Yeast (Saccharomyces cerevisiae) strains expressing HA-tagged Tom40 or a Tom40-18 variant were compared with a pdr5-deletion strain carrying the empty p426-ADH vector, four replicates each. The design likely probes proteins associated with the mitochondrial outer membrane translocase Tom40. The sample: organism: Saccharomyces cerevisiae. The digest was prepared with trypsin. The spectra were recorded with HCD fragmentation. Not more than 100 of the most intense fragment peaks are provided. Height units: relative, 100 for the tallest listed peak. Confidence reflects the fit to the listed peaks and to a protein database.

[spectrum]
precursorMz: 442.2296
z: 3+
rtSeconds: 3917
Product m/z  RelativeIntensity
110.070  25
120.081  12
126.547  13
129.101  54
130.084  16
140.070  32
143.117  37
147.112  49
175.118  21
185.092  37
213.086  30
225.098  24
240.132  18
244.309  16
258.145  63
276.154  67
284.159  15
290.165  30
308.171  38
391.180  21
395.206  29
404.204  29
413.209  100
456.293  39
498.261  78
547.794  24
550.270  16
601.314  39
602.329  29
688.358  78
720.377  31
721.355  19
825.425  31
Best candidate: ETVGIHSPIDEK, very strong, 99%
Mods: none
Error: -0.1 ppm
Explained intensity: 69%
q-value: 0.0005
Measured neutral mass: 1323.667 Da
Residues whose order the peaks leave open: E1-T2, G4-I5, P8-I9
Peak labels: 147.112 y1 | 276.154 y2 | 391.180 y3 | 601.314 y5 | 688.358 y6 | 413.209 y7++ | 498.261 y9++ | 547.794 y10++ | 129.101 y1-H2O | 130.084 y1-NH3 | 258.145 y2-H2O | 404.204 y7-H2O++ | 213.086 b2-H2O | 185.092 internal SP | 225.098 internal HS | 308.171 internal GIH | 395.206 internal GIHS | 110.070 H immonium